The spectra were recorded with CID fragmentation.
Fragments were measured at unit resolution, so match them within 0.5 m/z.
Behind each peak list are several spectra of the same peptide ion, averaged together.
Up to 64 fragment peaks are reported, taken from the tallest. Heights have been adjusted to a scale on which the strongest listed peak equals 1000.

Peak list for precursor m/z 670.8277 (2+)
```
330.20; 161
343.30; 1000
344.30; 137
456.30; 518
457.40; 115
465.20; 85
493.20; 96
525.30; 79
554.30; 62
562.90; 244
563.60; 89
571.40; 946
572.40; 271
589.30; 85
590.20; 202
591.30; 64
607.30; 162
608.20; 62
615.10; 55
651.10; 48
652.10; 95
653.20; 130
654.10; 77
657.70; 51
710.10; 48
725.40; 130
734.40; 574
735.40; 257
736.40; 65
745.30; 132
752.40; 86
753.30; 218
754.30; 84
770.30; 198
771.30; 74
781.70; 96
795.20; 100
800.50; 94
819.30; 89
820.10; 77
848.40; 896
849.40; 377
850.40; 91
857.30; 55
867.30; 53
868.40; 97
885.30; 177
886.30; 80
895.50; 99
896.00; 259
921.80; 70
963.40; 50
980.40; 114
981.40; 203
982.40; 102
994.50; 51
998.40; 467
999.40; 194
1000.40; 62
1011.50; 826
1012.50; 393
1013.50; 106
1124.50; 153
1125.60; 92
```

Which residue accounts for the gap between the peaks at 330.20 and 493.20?
The separation is 163.00, consistent with tyrosine (Y) at residue mass 163.06.

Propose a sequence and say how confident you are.
TDIYNYDLPAR - confident, 99%

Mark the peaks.
  343.30 y3 +PAR
  456.30 y4 +L
  571.40 y5 +D
  734.40 y6 +Y
  848.40 y7 +N
  1011.50 y8 +Y
  1124.50 y9 +I
  562.90 y9++
  330.20 b3 +TDI
  493.20 b4 +Y
  607.30 b5 +N
  770.30 b6 +Y
  885.30 b7 +D
  998.40 b8 +L
  554.30 y5-NH3
  994.50 y8-NH3
  589.30 b5-H2O
  590.20 b5-NH3
  752.40 b6-H2O
  753.30 b6-NH3
  867.30 b7-H2O
  868.40 b7-NH3
  980.40 b8-H2O
  981.40 b8-NH3
  465.20 a4
  857.30 a7
  457.40 y4 13C
  572.40 y5 13C
  591.30 b5-NH3 13C
  608.20 b5 13C
  735.40 y6 13C
  754.30 b6-NH3 13C
  771.30 b6 13C
  849.40 y7 13C
  886.30 b7 13C
  982.40 b8-NH3 13C
  999.40 b8 13C
  1012.50 y8 13C
  1125.60 y9 13C

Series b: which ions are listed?
b3, b4, b5, b6, b7 and b8.

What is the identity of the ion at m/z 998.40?
m/z 998.40, ion b8, the first 8 residues (TDIYNYDL), charge 1+.